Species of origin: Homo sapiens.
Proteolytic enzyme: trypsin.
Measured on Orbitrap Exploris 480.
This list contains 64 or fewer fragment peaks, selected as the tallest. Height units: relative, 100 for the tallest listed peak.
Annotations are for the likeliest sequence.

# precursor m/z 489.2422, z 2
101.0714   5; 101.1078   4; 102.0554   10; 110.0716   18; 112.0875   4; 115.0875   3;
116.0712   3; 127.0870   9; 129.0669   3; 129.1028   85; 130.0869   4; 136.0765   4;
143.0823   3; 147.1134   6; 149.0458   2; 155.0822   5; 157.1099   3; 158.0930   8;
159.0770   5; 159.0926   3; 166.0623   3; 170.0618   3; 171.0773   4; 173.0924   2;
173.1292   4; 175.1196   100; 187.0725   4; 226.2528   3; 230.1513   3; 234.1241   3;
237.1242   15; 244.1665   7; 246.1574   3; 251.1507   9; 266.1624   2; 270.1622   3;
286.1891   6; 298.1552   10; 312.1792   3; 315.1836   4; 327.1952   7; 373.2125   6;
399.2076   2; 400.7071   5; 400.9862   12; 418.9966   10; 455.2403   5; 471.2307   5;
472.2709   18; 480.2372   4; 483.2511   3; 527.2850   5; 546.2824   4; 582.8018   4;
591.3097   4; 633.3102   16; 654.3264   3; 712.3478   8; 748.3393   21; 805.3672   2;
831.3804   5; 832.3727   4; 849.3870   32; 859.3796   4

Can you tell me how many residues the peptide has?
Residues: 8.

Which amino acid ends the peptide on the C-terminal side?
R, that is, arginine.

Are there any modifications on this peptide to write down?
Modifications to report: none.

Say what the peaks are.
a1 (101.1078), immonium H (110.0716), immonium R-NH3 (112.0875), y1-H2O (157.1099), y1-NH3 (158.0930), y1 (175.1196), b2 (230.1513), y2 (312.1792), y3 (399.2076), parent-H2O(2+) (480.2372), y4 (546.2824), y5 (633.3102), y6 (748.3393), y7-H2O (831.3804), y7-NH3 (832.3727), y7 (849.3870)

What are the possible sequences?
1. KTDSFSHR	secure

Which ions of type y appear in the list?
y1, y2, y3, y4, y5, y6 and y7.